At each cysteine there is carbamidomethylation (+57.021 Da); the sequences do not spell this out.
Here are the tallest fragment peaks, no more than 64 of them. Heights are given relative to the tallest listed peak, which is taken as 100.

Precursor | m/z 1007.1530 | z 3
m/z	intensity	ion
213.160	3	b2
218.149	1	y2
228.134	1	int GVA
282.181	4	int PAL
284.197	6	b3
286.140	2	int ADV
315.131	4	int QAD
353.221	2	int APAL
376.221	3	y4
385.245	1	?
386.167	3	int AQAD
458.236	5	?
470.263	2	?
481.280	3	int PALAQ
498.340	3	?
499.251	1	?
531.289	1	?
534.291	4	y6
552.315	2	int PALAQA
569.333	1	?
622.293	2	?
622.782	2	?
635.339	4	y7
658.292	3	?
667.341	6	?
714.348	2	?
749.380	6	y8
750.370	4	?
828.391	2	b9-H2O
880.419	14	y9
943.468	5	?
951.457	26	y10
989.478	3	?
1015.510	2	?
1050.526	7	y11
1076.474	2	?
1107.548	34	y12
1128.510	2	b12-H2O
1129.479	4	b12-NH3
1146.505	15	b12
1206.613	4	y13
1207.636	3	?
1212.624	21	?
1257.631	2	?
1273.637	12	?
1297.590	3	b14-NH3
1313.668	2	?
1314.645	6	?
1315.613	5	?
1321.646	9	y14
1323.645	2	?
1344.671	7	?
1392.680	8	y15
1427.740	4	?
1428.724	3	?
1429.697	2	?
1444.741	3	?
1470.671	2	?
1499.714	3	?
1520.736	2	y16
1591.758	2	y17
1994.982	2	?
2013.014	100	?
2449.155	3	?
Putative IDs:
1) LVAMTGDGTNDAPALAQADVGVAMNTGTSAAK with an M+1 precursor: moderate
2) LVAMTGDGTN[+0.9840]DAPALAQADVGVAMNTGTSAAK: very weak
Observed mass: 3018.437 Da (M+1 peak)

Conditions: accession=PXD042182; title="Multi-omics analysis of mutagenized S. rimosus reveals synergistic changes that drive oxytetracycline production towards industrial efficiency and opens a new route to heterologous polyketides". The sample originates from Streptomyces rimosus subsp. rimosus. Digestion: trypsin. The experiment used Q Exactive HF as its mass spectrometer. Multiply charged fragments may be listed at their singly charged m/z, since the data were charge-deconvoluted.